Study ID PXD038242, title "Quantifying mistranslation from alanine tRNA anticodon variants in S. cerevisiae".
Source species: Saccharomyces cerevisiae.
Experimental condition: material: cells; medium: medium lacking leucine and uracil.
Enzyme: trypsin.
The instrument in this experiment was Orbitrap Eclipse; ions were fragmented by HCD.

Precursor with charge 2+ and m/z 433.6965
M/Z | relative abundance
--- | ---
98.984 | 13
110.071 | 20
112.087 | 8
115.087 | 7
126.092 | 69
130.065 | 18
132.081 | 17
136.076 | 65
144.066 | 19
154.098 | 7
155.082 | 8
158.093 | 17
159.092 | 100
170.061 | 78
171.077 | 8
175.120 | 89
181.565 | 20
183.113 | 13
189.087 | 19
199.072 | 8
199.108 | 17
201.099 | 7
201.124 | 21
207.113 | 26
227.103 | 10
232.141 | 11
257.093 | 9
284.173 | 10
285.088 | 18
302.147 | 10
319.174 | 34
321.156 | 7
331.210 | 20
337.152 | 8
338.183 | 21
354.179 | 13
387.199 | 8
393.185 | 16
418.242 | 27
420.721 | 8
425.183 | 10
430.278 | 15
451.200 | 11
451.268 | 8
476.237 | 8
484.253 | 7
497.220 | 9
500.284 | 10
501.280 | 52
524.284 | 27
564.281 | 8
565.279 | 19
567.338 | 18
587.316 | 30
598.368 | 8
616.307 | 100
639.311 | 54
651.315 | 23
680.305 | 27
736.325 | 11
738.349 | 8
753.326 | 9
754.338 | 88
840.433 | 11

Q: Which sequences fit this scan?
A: WDM[+15.9949]VGSR [very strong]

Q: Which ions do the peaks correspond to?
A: 112.087: R-NH3 immonium | 158.093: y(1)-NH3 | 159.092: W immonium | 175.120: y(1) | 302.147: y(3)-NH3 | 319.174: y(3) | 418.242: y(4) | 425.183: p-NH3++ | 501.280: y(5)-CH4SO | 565.279: y(5) | 616.307: y(6)-CH4SO | 680.305: y(6)